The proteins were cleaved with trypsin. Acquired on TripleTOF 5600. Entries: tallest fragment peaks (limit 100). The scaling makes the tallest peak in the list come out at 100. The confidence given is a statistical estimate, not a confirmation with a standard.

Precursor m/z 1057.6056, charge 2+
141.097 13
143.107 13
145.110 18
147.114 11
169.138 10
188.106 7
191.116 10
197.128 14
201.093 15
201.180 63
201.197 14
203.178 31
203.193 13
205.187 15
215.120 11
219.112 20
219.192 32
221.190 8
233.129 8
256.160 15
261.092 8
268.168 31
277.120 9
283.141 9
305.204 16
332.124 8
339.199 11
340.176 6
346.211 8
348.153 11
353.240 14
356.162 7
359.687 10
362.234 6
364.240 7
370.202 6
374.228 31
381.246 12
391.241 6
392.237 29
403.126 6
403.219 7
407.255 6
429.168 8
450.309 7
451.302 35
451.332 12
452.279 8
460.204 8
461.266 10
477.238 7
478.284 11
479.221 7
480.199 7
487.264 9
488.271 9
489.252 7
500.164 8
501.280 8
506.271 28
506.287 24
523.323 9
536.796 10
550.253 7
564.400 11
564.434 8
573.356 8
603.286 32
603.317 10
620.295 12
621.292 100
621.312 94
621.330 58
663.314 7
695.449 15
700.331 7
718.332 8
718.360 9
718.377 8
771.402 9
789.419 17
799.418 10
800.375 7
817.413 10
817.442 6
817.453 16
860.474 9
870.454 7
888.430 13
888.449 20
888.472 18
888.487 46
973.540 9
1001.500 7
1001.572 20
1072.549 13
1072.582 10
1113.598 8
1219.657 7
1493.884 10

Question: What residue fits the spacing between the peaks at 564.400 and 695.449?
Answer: The gap comes to 131.049. The residue that fits is methionine (M), residue mass 131.040.

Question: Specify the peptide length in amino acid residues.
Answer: Length: 14 residues.

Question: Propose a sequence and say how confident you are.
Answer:
* (itraq8)-SNDPVALAFAEMLK(itraq8): 0.99

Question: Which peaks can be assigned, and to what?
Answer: y2 (564.400), y3 (695.449), y11 (1493.884), b1 (392.237), b2 (506.287), b3 (621.312), b4 (718.360), b5 (817.442), b6 (888.472), b7 (1001.572), b8 (1072.582), b9 (1219.657), b2-H2O (488.271), b2-NH3 (489.252), b5-H2O (799.418), b6-H2O (870.454), a2 (478.284), a6 (860.474)